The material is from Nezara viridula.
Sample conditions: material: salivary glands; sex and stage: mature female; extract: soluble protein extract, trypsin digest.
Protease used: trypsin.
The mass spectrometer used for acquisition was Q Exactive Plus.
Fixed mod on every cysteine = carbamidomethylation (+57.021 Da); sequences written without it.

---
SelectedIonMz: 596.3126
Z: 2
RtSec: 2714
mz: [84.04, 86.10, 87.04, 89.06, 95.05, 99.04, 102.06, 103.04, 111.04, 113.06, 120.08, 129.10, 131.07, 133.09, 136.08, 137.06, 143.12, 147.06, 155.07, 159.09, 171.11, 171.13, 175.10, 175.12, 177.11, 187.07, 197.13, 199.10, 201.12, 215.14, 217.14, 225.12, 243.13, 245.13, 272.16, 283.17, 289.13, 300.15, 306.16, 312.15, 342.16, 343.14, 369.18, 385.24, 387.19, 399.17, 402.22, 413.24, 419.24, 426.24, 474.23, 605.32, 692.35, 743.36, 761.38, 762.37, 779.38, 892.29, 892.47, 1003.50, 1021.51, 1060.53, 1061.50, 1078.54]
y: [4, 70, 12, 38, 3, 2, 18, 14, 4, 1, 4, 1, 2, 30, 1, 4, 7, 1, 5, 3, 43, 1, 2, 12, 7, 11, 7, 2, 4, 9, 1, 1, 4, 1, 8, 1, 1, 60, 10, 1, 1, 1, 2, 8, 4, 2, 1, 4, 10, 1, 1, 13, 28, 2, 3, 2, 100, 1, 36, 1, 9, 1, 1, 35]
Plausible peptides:
* LGEISSWLMR: 0.99
PTMs: none
Chemical formula: C53H86N14O15S
Calculated mass: 1190.6118 Da
Bonds covered: 9 of 9
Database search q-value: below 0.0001
Protein match: ATP synthase subunit f, mitochondrial (NEZAVI_LOCUS7184, A0A9P0H8Q5)
Protein's organism: Nezara viridula
Order not fixed by the main ion series: none
Interpreted peaks: imm E-18 84.04; imm L/I 86.10; imm E 102.06; a2 143.12; imm W 159.09; b2 171.11; y1 175.12; GE internal 187.07; IS internal 201.12; EI-28 internal 215.14; LM-28 internal 217.14; EI-18 internal 225.12; EI internal 243.13; LM internal 245.13; a3 272.16; y2-17 289.13; b3 300.15; y2 306.16; a4 385.24; GEIS internal 387.19; y3-17 402.22; b4 413.24; y3 419.24; y4 605.32; y5 692.35; y6-18 761.38; y6 779.38; y7 892.47; y8-18 1003.50; y8 1021.51; y9-17 1061.50; y9 1078.54